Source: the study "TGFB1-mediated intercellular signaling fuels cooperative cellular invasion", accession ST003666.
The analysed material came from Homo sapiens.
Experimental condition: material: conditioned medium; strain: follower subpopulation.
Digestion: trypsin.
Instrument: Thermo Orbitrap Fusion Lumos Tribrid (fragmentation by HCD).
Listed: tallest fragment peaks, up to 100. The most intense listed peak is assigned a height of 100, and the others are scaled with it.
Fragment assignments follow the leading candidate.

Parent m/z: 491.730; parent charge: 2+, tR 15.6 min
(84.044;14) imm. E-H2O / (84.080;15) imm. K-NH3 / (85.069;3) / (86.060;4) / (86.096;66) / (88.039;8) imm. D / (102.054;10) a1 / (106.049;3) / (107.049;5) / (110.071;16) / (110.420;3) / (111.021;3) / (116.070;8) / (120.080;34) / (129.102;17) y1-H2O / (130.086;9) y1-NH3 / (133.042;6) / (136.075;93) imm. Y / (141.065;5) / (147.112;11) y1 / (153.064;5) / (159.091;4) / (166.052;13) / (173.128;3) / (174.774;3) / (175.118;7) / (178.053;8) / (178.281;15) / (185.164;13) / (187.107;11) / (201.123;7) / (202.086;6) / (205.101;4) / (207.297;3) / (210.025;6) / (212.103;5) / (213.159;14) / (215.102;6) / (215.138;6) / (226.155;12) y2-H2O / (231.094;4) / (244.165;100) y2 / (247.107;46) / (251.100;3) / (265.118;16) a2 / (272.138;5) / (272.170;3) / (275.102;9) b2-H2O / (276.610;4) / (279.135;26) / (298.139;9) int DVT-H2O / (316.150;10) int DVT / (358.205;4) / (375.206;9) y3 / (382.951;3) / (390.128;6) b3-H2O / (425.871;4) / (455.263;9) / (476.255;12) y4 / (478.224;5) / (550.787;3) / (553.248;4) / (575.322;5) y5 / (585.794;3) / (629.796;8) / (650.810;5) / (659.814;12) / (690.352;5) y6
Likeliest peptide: EYDVTMPK
Match confidence: near certain, 99%
PTMs: none
Elemental formula: C43H67N9O15S
Explained intensity: 45%
Bonds covered: 6 of 7
From protein: Neuroblast differentiation-associated protein AHNAK (AHNAK, Q09666)
Protein positions: 835-842
Taxon: Homo sapiens
Neutral mass: 981.445 Da
Specificity: one end was not made by the enzyme
Residues whose order the peaks leave open: E1-Y2